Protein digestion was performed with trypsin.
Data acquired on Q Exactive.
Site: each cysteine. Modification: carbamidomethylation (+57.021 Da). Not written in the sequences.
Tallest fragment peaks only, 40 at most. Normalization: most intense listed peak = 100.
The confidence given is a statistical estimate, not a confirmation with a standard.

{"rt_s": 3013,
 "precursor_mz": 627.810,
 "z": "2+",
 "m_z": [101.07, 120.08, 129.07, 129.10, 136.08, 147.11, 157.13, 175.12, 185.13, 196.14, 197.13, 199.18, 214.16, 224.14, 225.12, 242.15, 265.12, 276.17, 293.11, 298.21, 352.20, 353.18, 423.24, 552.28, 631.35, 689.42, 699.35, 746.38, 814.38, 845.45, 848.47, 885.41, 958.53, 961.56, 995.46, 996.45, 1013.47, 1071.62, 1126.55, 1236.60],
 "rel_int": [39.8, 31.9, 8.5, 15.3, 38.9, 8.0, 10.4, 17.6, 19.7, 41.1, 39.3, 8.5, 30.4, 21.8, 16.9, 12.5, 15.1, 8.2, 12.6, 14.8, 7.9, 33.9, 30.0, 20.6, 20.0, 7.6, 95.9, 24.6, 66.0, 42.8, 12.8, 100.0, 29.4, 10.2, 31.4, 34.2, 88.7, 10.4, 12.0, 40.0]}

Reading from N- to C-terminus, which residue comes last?
R, arginine.

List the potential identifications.
QLQADFEFTR (confidence 0.99)

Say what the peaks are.
101.07 -> a1 | 120.08 -> F immonium | 175.12 -> y1 | 214.16 -> a2 | 224.14 -> b2-H2O | 225.12 -> b2-NH3 | 242.15 -> b2 | 276.17 -> y2 | 352.20 -> b3-H2O | 353.18 -> b3-NH3 | 423.24 -> y3 | 552.28 -> y4 | 699.35 -> y5 | 814.38 -> y6 | 885.41 -> y7 | 995.46 -> y8-H2O | 996.45 -> y8-NH3 | 1013.47 -> y8 | 1126.55 -> y9
Likely also present: AIIIVDAANTVR, charge 2, m/z 628.37; its peaks: 185.13 -> b2 | 298.21 -> b3 | 631.35 -> y6 | 746.38 -> y7 | 845.45 -> y8 | 958.53 -> y9 | 1071.62 -> y10